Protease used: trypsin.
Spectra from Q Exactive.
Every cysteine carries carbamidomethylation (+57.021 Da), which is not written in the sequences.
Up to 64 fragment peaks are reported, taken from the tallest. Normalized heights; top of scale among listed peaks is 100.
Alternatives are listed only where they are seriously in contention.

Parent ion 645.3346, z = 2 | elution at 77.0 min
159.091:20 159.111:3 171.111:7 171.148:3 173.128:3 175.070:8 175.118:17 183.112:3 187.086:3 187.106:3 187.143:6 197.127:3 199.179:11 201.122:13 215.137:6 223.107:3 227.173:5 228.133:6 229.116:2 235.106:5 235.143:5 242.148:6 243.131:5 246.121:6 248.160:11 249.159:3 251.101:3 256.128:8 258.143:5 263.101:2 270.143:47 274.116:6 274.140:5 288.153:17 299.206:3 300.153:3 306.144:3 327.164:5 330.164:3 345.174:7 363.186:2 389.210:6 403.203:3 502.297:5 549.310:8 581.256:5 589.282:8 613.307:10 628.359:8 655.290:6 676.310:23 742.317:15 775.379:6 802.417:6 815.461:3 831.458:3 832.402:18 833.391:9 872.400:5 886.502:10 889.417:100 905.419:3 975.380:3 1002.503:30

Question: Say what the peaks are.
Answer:
159.091	immonium W
159.111	int(VS-28)
171.111	int(IG)
173.128	int(SI-28)
175.070	b2
175.118	y1
183.112	int(SI-18)
187.106	int(VS)
199.179	int(II-28)
201.122	int(SI)
227.173	int(II)
228.133	int(IGG)
246.121	int(SW-28)
270.143	b3-18
274.116	int(SW)
288.153	b3
403.203	y3
589.282	y4
676.310	y5
775.379	y6
832.402	y7
872.400	y8-17
889.417	y8
1002.503	y9

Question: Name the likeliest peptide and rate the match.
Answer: SSIIGGVSWNNR [firm]

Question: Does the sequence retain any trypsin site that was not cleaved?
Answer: There are none.

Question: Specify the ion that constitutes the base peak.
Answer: You are looking at y8 at m/z 889.417, which corresponds to the last 8 residues (GGVSWNNR), charge 1+.

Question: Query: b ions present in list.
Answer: b2 and b3.